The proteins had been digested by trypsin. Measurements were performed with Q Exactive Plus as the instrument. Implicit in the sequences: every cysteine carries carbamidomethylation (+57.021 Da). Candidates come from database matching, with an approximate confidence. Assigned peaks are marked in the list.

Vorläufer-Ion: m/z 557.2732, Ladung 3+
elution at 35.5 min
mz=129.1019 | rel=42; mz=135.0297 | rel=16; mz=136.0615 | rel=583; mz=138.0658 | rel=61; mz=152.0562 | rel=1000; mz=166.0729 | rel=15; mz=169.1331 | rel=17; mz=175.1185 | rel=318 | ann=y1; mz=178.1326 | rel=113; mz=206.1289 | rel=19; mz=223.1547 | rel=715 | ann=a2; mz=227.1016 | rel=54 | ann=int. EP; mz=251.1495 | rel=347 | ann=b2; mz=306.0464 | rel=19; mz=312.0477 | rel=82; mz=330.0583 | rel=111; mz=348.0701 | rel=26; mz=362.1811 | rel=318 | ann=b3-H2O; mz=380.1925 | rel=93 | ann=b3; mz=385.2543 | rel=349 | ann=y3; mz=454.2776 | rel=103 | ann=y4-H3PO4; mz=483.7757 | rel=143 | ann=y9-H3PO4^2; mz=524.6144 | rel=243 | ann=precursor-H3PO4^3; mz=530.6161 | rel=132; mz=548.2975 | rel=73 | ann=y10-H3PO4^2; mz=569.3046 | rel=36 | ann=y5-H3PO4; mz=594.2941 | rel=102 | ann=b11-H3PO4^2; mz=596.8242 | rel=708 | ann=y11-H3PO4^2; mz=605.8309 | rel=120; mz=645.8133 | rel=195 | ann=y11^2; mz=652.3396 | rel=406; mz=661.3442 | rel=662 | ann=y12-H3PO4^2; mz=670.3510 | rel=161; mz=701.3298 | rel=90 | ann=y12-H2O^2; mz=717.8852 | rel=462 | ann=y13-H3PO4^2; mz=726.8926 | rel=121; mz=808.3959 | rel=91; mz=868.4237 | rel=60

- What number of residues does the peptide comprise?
  It has 14 residues.

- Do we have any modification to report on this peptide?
  Yes. Modification entry: phosphorylation on S11.

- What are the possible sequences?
  1. HIEPELAGRDS[Phospho]PIR (confidence 99%)

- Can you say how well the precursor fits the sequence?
  Calc. m/z 557.2734, error -0.4 ppm.